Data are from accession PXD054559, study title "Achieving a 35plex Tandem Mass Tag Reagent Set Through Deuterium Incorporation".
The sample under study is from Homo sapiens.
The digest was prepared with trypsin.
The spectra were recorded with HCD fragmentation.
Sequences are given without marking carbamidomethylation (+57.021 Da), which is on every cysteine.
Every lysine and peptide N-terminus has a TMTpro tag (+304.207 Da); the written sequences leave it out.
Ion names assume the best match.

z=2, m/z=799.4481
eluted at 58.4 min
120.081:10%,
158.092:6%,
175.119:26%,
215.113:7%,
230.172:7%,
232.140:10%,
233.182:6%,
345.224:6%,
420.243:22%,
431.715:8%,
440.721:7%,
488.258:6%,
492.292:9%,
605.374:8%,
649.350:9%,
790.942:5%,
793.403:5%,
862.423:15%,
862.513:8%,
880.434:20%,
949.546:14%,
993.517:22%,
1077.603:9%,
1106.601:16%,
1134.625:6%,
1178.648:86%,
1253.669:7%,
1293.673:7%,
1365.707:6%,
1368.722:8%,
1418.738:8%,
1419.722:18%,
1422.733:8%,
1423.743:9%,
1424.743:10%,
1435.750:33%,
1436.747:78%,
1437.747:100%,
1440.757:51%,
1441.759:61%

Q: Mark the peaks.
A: 175.119 y1 +R; 232.140 y2 +G; 345.224 y3 +I; 492.292 y4 +F; 605.374 y5 +L; 862.513 y8 +GSL; 949.546 y9 +S; 1077.603 y10 +Q; 1178.648 y11 +T; 420.243 b1 +D; 649.350 b3 +TQ; 793.403 b5 +SG; 880.434 b6 +S; 993.517 b7 +L; 1106.601 b8 +L; 1253.669 b9 +F; 158.092 y1-NH3; 215.113 y2-NH3; 862.423 b6-H2O; 120.081 Imm-F

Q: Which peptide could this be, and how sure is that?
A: DTQSGSLLFIGR
Conf.: near certain, 99%

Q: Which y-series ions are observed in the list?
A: y1, y2, y3, y4, y5, y8, y9, y10 and y11.

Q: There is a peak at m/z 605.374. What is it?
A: m/z 605.374 is labelled y5, which refers to the last 5 residues (LFIGR), charge 1+.

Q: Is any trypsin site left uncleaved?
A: Missed sites: 0.